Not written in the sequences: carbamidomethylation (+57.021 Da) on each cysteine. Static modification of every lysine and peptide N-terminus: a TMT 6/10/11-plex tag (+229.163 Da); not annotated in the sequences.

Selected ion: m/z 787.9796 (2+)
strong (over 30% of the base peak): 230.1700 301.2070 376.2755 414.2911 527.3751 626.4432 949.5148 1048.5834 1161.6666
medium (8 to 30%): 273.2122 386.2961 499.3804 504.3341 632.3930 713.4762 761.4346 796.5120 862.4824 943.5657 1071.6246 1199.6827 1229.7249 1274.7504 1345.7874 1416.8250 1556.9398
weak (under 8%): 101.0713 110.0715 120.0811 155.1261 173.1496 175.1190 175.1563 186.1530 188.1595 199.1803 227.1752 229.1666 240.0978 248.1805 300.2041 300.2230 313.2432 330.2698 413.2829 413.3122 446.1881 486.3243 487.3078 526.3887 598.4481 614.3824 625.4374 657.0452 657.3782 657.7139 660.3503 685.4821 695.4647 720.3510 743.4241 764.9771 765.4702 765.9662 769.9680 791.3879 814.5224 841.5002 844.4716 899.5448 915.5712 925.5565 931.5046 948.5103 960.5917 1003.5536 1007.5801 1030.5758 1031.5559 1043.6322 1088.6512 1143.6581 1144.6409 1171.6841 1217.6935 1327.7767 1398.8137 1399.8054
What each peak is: y1 = 376.2755, y2 = 504.3341, y3 = 632.3930, y4 = 761.4346, y5 = 862.4824, y6 = 949.5148, y7 = 1048.5834, y8 = 1161.6666, y9 = 1274.7504, b1 = 301.2070, b2 = 414.2911, b3 = 527.3751, b4 = 626.4432, b5 = 713.4762, b6 = 814.5224, b7 = 943.5657, b8 = 1071.6246, b9 = 1199.6827, y2-H2O = 486.3243, y2-NH3 = 487.3078, y3-H2O = 614.3824, y4-H2O = 743.4241, y5-H2O = 844.4716, y6-H2O = 931.5046, y7-H2O = 1030.5758, y7-NH3 = 1031.5559, y8-H2O = 1143.6581, y8-NH3 = 1144.6409, b5-H2O = 695.4647, b6-H2O = 796.5120, b7-H2O = 925.5565, a1 = 273.2122, a2 = 386.2961, a3 = 499.3804, a4 = 598.4481, a5 = 685.4821, a7 = 915.5712, a8 = 1043.6322, a9 = 1171.6841, internal II-CO = 199.1803, internal II = 227.1752, internal STEQ = 446.1881, imm. Q = 101.0713, intact tag = 230.1700
Leading candidate: AIIVSTEQQK
Estimated probability: 0.99
Modifications: only the fixed ones; Chemical formula: C64[13C]8H125N15[15N]2O21; Precursor error: +0.1 ppm; Bond coverage: 9 of 9; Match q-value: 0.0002

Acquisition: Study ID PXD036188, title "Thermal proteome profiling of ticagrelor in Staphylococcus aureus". Derived from Staphylococcus aureus. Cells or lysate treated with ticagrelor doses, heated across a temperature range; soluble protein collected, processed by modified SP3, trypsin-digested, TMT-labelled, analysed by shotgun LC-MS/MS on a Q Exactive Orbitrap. Cleaved with trypsin. MS instrument: Q Exactive.